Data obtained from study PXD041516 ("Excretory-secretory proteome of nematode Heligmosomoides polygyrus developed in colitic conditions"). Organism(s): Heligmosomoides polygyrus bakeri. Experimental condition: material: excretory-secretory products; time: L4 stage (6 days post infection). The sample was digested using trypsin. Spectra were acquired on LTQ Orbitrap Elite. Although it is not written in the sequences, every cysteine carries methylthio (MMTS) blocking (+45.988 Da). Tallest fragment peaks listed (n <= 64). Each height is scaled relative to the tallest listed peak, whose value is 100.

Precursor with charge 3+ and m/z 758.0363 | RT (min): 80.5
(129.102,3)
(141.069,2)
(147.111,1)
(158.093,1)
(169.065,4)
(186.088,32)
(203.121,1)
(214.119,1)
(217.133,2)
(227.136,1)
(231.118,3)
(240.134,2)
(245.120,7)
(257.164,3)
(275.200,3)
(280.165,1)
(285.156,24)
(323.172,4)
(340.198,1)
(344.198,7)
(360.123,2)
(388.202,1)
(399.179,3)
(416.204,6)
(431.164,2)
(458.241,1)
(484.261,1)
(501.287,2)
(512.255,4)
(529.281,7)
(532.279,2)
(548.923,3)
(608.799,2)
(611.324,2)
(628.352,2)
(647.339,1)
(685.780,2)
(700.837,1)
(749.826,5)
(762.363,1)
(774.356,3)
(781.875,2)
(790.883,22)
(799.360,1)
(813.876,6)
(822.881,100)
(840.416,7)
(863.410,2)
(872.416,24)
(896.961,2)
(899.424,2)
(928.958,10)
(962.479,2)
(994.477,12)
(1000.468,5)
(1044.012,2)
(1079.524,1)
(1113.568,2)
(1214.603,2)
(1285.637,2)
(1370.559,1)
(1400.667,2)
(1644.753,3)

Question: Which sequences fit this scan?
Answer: ANVMLVPM[+15.9949]DATITHDDDAAKK
Match probability: 0.99

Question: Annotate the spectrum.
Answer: 129.102 (y1-H2O) | 147.111 (y1) | 158.093 (a2) | 186.088 (b2) | 203.121 (internal-VM-CO) | 214.119 (internal-NV) | 231.118 (internal-VM) | 257.164 (a3) | 285.156 (b3) | 344.198 (internal-VML) | 360.123 (internal-PM[+15.9949]D) | 458.241 (internal-NVML) | 501.287 (a5) | 512.255 (b5-NH3) | 529.281 (b5) | 611.324 (b6-NH3) | 628.352 (b6) | 647.339 (y6) | 700.837 (y13(2+)) | 762.363 (y7) | 774.356 (y14(2+)) | 790.883 (y15-CH4SO(2+)) | 813.876 (y15-H2O(2+)) | 822.881 (y15(2+)) | 840.416 (y16-CH4SO(2+)) | 863.410 (y16-H2O(2+)) | 872.416 (y16(2+)) | 896.961 (y17-CH4SO(2+)) | 899.424 (y8) | 928.958 (y17(2+)) | 962.479 (y18-CH4SO(2+)) | 994.477 (y18(2+)) | 1000.468 (y9) | 1044.012 (y19(2+)) | 1214.603 (y11) | 1285.637 (y12) | 1400.667 (y13) | 1644.753 (y15)

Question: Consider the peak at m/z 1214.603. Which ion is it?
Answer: m/z 1214.603 represents y11, namely the last 11 residues (TITHDDDAAKK), charge 1+.

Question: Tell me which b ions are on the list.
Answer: b2, b3, b5 and b6.